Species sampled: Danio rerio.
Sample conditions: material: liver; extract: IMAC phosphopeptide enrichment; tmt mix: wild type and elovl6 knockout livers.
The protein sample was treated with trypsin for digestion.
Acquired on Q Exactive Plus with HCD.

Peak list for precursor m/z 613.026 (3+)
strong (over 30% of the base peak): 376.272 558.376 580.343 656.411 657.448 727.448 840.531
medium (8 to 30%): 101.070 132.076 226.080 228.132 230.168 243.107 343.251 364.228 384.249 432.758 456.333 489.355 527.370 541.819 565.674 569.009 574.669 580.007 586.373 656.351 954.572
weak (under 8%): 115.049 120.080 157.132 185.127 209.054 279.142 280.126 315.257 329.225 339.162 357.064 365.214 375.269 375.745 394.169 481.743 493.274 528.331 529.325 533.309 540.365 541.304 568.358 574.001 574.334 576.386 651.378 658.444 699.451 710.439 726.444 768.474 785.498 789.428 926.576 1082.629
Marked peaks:
y1+ 376.272
y2+ 489.355
y3+ 656.351
b1+ 343.251
b2+ 456.333
b3+ 527.370
b4+ 656.411
b5+ 727.448
b6+ 840.531
b7+ 954.572
b8+ 1082.629
y3-H3PO4+ 558.376
y4-H3PO4+ 657.448
y4-H3PO4++ 329.225
y5-H3PO4+ 785.498
a1+ 315.257
a5+ 699.451
a7+ 926.576
internal-LA-CO 157.132
internal-LA 185.127
internal-LN 228.132
internal-NQ 243.107
immonium Q 101.070
tag ion 230.168
Ranking: {"[TMT6plex]-LLAEALNQVS[Phospho]LK[TMT6plex]": "almost certain"}
Calculated monoisotopic mass: 1836.0527 Da; Matched intensity: 67%; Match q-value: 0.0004; Protein match: Protein kinase C delta type (prkcdb, A0A8M9QDJ7); Species: Danio rerio; Observed mass: 1836.056 Da